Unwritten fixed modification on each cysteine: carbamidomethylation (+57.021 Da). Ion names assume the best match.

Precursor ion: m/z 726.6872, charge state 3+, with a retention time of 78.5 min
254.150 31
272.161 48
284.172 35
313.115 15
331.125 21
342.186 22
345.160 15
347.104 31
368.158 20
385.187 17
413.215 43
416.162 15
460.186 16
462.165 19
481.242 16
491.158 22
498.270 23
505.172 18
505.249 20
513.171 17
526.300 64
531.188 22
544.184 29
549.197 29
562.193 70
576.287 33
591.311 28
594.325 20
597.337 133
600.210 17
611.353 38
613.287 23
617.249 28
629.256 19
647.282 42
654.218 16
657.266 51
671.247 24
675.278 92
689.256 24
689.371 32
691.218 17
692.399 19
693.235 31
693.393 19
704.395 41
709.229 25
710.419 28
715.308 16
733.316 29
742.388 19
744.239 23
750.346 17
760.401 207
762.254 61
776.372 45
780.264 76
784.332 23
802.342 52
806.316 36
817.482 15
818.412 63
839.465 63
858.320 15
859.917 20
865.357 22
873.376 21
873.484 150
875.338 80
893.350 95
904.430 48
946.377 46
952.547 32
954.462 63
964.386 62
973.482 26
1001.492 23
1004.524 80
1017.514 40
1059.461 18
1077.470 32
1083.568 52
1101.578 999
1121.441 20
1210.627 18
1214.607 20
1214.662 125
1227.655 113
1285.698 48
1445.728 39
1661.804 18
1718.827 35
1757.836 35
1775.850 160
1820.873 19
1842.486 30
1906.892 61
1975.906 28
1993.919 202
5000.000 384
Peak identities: y9 at 1101.578 | y6 at 760.401 | y18 at 1993.919 | y16 at 1775.850 | y7 at 873.484 | y5 at 597.337 | y10 at 1214.662 | b9 at 893.350 | b9-H2O at 875.338 | y8 at 1004.524 | y4 at 526.300 | b10 at 964.386 | y17 at 1906.892 | y9-H2O at 1083.568 | y11 at 1285.698 | b3 at 272.161 | b10-H2O at 946.377 | y3 at 413.215 | y12 at 1445.728 | y16-H2O at 1757.836 | y15 at 1718.827 | y2 at 284.172 | internal PMLYA at 576.287 | internal PMLYAL at 689.371 | b11 at 1077.470 | internal DCA at 347.104 | b3-H2O at 254.150 | b8 at 733.316 | y18-H2O at 1975.906 | a9 at 865.357 | internal LPM at 342.186 | internal GGTD at 331.125 | y15++ at 859.917 | internal PMLY at 505.249 | y6-H2O at 742.388 | y14 at 1661.804 | b11-H2O at 1059.461 | b4-H2O at 385.187 | b8-H2O at 715.308 | internal DCAL at 460.186 | internal CAL at 345.160
Peptide matches:
- AISMGGTDCALPMLYALEHK [almost certain]
Mods: only the fixed ones
Elemental formula: C94H152N24O29S3
Theoretical neutral mass: 2177.0319 Da
Precursor mass error: +3.6 ppm
Intensity explained: 59%
Cleavages seen: 16 of 19
Order taken from the database: A1-I2, T7-D8, H19-K20

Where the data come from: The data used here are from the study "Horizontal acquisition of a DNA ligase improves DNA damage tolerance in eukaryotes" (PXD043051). The sample material stems from Adineta vaga. The sample: material: whole animal soluble protein extract. The proteins were cleaved with trypsin. Measured on timsTOF Pro.